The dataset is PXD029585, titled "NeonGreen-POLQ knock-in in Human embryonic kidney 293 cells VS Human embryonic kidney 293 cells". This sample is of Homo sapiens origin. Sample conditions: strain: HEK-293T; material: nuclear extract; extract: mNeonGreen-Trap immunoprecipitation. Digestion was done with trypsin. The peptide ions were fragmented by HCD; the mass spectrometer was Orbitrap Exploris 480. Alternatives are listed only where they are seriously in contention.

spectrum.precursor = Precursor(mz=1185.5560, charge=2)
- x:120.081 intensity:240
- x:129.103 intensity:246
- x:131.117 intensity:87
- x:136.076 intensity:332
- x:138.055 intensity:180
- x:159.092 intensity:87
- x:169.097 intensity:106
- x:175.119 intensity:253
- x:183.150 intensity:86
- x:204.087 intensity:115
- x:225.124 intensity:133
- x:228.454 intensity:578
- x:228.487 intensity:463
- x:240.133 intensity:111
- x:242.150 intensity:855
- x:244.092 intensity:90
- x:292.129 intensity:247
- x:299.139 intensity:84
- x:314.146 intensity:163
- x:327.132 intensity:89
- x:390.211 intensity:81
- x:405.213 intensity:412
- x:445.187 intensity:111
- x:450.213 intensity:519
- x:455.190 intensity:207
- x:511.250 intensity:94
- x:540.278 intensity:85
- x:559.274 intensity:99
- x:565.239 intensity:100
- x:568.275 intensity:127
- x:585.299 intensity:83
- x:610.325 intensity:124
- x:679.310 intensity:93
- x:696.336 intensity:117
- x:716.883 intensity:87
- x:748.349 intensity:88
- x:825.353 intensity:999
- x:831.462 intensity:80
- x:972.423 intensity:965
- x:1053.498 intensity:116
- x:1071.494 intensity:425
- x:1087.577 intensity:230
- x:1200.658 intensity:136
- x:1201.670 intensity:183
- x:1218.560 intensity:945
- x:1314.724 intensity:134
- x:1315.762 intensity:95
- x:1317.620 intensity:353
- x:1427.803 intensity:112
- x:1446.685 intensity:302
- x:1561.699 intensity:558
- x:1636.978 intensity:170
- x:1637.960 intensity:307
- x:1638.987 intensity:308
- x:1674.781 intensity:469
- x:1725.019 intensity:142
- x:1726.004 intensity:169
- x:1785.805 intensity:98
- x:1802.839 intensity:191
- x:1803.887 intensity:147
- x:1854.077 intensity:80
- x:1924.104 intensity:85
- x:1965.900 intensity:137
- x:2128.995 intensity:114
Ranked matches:
1. IQYYQLDEVFVFPYDMGSR (99%)
Chemical formula: C111H156N24O32S
Theoretical neutral mass: 2369.1038 Da
Precursor error: -2.7 ppm
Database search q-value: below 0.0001
Protein: Palmitoyltransferase ZDHHC6 (ZDHHC6, Q9H6R6)
Protein's organism: Homo sapiens
Observed mass: 2369.097 Da
Residues whose order the peaks leave open: I1-Q2, P13-Y14, M16-S18
Fragment assignments:
Imm-F 120.081
Imm-Y 136.076
y1 175.119
b2-NH3 225.124
b2 242.150
internal-QY 292.129
internal-YY-CO 299.139
internal-YY 327.132
b3 405.213
y4 450.213
internal-QYY 455.190
a4 540.278
y5 565.239
b4 568.275
b5-NH3 679.310
b5 696.336
y7 825.353
y8 972.423
b8 1053.498
y9 1071.494
y10 1218.560
y11 1317.620
y12 1446.685
y13 1561.699
y14 1674.781
y15-NH3 1785.805
y15 1802.839
y16 1965.900
Looks chimeric with: NAQMAQSPILLLGGAASTLLQNR (2+, m/z 1184.15): b3 314.146, b4 445.187, y7 831.462, y16 1636.978